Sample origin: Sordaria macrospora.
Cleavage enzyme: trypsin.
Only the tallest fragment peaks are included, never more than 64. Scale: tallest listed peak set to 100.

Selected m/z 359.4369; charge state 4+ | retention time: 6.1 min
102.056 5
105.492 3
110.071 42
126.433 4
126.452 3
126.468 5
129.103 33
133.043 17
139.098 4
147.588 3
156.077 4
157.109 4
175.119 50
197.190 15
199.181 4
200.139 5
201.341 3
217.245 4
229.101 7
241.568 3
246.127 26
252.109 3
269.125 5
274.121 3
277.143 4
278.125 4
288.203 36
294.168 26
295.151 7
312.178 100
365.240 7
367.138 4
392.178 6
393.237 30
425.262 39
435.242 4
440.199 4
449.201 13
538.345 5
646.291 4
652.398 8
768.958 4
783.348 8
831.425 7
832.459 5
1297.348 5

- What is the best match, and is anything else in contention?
  C(cam)LKEDHNIIHR - 0.99

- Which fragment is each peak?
  175.119  y1
312.178  y2
425.262  y3
538.345  y4
652.398  y5
274.121  b2
646.291  b5
783.348  b6
392.178  b6(2+)
449.201  b7(2+)
157.109  y1-H2O
294.168  y2-H2O
295.151  y2-NH3
440.199  b7-H2O(2+)
133.043  a1
246.127  a2
252.109  int(HN)
367.138  int(DHN)
102.056  E immonium
110.071  H immonium

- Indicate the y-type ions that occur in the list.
  y1, y2, y3, y4 and y5.

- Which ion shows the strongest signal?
  The identity of the m/z 312.178 peak is y2: the last 2 residues (HR), charge 1+.

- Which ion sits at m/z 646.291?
  Peak m/z 646.291 -> b5: the first 5 residues (CLKED), charge 1+.

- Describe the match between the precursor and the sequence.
  The calculated value is m/z 359.4372, and the resulting error is -0.9 ppm.